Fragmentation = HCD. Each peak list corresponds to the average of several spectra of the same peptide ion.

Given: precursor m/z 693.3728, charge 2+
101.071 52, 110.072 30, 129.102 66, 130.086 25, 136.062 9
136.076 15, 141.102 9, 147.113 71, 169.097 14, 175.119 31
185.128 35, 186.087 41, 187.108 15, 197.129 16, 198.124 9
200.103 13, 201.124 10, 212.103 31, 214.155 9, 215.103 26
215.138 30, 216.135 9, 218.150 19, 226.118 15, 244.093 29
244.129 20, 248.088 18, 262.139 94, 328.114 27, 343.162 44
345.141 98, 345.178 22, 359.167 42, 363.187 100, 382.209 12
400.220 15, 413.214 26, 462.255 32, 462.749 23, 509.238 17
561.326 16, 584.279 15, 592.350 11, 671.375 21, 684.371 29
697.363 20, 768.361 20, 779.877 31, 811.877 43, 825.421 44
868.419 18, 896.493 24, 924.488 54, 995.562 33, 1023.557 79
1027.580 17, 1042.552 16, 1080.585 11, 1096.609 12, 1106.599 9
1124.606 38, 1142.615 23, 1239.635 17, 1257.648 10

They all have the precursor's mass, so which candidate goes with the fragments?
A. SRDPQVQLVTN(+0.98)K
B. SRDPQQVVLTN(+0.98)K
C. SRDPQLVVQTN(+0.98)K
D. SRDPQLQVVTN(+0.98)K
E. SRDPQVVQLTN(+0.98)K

Candidate D: SRDPQLQVVTN(+0.98)K. Ion matches (b and y): 13 for A, 10 for B, 11 for C, 17 for D and 10 for E.

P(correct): 99%
Assigned peaks: y_3 363.187 | y_2 262.139 | b_9 1023.557 | y_1 147.113 | y_1-H2O 129.102 | b_8 924.488 | imm(Q) 101.071 | b_7 825.421 | b_3 359.167 | b_10 1124.606 | a_9 995.562 | y_4 462.255 | p-H2O++ 684.371 | b_7++ 413.214 | y_1-NH3 130.086 | a_8 896.493 | y_10 1142.615 | b_8++ 462.749 | y_3-H2O 345.178 | y_6-H2O 671.375 | y_2-H2O 244.129 | b_6 697.363 | b_11 1239.635 | y_9 1027.580 | y_5 561.326 | int. PQ 226.118 | b_5 584.279 | a_10 1096.609 | int. VT 201.124 | int. PQ-CO 198.124 | b_10-H2O 1106.599